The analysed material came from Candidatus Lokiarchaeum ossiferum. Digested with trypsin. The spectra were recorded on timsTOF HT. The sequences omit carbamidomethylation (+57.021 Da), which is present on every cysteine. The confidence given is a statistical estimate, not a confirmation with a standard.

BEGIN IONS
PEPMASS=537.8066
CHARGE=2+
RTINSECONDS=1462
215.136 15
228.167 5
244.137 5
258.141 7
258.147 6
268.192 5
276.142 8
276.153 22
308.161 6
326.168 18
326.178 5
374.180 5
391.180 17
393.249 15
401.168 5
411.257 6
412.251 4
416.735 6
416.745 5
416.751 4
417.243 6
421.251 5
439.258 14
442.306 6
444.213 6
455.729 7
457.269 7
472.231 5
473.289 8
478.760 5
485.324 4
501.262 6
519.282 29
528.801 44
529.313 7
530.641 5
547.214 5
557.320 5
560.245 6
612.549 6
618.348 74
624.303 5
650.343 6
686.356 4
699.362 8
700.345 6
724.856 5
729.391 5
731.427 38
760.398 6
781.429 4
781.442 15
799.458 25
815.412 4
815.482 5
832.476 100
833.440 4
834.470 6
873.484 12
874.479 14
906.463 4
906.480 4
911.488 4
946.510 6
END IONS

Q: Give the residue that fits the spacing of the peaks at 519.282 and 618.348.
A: It works out to 99.066, which fits valine (V) (residue mass 99.068).

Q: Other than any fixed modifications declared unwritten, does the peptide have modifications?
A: The answer is no.

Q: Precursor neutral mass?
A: Neutral mass = 2 × (m/z − 1.00728) = 1073.599 Da.

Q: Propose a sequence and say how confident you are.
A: ELTIVKDEK - firm

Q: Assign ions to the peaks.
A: 215.136 a2; 258.147 y2-H2O; 276.153 y2; 326.168 b3-H2O; 391.180 y3; 416.745 y7 2+; 439.258 b4-H2O; 442.306 TIVK internal; 457.269 b4; 473.289 y8 2+; 501.262 y4-H2O; 519.282 y4; 528.801 parent-H2O 2+; 618.348 y5; 731.427 y6; 781.442 b7-H2O; 799.458 b7; 832.476 y7; 911.488 b8-NH3

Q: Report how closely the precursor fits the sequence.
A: The theoretical m/z is 537.8057, which gives an error of +1.7 ppm.

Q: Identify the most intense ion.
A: m/z 832.476 is identified as y7, representing the last 7 residues (TIVKDEK), charge 1+.

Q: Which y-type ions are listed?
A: y2, y3, y4, y5, y6, y7 and y8.